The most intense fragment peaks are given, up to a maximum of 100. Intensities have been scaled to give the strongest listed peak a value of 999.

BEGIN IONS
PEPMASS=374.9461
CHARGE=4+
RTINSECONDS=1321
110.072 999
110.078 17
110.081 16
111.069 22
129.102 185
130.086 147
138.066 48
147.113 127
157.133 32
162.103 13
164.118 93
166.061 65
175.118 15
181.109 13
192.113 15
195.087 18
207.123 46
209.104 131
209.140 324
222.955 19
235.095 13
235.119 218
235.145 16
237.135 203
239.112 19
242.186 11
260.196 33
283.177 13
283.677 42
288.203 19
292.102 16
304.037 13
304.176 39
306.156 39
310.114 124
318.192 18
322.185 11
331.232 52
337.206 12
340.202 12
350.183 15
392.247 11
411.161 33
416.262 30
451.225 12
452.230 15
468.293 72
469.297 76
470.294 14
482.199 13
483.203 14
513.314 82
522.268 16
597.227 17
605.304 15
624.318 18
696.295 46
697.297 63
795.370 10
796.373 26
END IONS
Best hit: HVVDATHGDPHALK (firm)
Modifications: none
Formula: C65H101N21O20
Calculated mass: 1495.7532 Da
Share of listed intensity explained: 74%
Organism: Staphylococcus aureus
Measured neutral mass: 1495.755 Da
Stretches of unproven order: H1-V2, V3-D4, T6-D9
Fragment assignments: H immonium = 110.07 | y1-H2O = 129.10 | y1-NH3 = 130.09 | y1 = 147.11 | int HA-CO = 181.11 | int HG = 195.09 | int PH-CO = 207.12 | int HA = 209.10 | a2 = 209.14 | int PH = 235.12 | b2 = 237.14 | int TH = 239.11 | y2-H2O = 242.19 | y2 = 260.20 | y5 2+ = 283.18 | int PHA = 306.16 | int HGD = 310.11 | b3-H2O = 318.19 | int HAL = 322.19 | y3 = 331.23 | int THGD = 411.16 | b4 = 451.23 | y4 = 468.29 | b5 = 522.27 | b6-H2O = 605.30

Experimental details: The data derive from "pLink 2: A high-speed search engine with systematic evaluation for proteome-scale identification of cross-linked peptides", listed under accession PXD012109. organism=Escherichia coli. The sample: material: periplasmic proteins; medium: M9 medium; mixed: unlabeled and 15N-labeled cells; fraction: 7. Protein cleavage by trypsin. The spectra come from Q Exactive, and fragmentation was by HCD.